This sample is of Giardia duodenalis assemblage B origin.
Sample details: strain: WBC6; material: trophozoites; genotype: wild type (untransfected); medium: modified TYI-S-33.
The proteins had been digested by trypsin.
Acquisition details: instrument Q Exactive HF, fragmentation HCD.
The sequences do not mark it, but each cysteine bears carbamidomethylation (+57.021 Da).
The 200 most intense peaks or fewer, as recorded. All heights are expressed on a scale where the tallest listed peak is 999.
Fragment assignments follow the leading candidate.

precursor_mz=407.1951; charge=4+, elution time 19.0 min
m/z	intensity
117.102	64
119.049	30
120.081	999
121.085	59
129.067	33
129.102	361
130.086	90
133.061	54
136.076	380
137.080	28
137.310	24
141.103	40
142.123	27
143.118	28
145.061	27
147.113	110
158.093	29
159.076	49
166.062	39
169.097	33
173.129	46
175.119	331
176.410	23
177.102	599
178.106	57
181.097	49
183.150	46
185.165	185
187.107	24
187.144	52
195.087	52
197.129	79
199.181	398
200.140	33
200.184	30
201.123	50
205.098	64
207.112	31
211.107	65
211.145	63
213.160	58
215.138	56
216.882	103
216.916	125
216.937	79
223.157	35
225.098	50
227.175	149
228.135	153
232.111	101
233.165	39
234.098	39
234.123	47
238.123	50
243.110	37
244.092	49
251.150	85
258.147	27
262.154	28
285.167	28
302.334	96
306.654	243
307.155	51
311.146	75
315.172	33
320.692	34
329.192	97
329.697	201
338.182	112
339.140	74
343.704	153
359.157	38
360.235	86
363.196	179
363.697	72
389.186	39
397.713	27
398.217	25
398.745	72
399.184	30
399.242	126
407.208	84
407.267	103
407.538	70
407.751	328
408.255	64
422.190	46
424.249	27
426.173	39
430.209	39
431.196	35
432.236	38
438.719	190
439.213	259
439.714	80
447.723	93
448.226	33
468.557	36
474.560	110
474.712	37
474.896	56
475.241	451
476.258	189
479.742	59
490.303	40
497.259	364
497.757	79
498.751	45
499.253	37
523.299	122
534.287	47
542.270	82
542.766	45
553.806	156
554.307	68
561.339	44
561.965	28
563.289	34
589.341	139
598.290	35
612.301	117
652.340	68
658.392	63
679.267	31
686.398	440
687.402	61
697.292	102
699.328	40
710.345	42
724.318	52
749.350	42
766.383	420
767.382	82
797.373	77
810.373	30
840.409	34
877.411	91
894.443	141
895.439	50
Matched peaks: 175.119 is y1 +R, 338.182 is y2 +Y, 475.241 is y3 +H, 238.123 is y3++, 612.301 is y4 +H, 306.654 is y4++, 363.196 is y5++ +I, 840.409 is y6 +D, 498.751 is y8++ +GV, 542.270 is y9++ +S, 474.560 is y13+++, 205.098 is b2 +GF, 158.093 is y1-NH3, 177.102 is a2, 339.140 is int. SGGH, 359.157 is int. SGVD, 120.081 is immonium F, 136.076 is immonium Y, 121.085 is immonium F M+1, 137.080 is immonium Y M+1, 178.106 is a2 M+1, 307.155 is y4++ M+1, 363.697 is y5++ M+1, 474.896 is y13+++ M+1, 499.253 is y8++ M+1
Candidates, best first:
1. GFSGGHSGVDIHHYR - confident
Modifications: none | Precursor mass error: +1.1 ppm | Matched intensity: 31% | Backbone bonds with an ion: 9 of 14 | Precursor neutral mass: 1624.751 Da | Residues the ladder does not order: G1-F2, S3-H6, G8-V9
Probable second peptide in the scan: ILVQNEYGKR [z=3] - 227.175 is b2, 360.235 is y3, 523.299 is y4, 652.340 is y5, 766.383 is y6, 894.443 is y7